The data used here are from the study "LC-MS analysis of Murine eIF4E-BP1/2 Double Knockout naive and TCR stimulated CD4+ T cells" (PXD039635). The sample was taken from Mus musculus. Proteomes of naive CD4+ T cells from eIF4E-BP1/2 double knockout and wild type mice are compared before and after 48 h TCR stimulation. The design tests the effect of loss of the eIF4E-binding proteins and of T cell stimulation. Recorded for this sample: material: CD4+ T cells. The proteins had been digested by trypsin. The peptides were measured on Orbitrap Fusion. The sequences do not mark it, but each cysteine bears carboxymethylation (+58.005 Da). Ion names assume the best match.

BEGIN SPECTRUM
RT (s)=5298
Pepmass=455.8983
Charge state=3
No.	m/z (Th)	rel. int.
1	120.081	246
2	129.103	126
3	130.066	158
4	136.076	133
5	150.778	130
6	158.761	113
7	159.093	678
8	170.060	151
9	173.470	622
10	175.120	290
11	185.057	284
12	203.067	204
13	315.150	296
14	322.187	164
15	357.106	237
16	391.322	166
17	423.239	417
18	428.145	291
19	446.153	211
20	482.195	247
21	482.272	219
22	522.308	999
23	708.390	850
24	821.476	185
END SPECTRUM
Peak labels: y4 = 522.308 | y5 = 708.390 | imm. W = 159.093 | y3 = 423.239 | b5-H2O = 428.145 | y1 = 175.120 | imm. F = 120.081 | b4-H2O = 357.106 | b5 = 446.153 | a2 = 203.067 | y6 = 821.476 | y2 = 322.187
Peptide candidates:
1) DDGSAVIWVTFR (prob. 99%)
Monoisotopic mass: 1364.6725 Da; Precursor error: +0.4 ppm; Explained intensity: 64%; Source protein: Coactosin-like protein (Cotl1, Q9CQI6); Position in protein: 19-30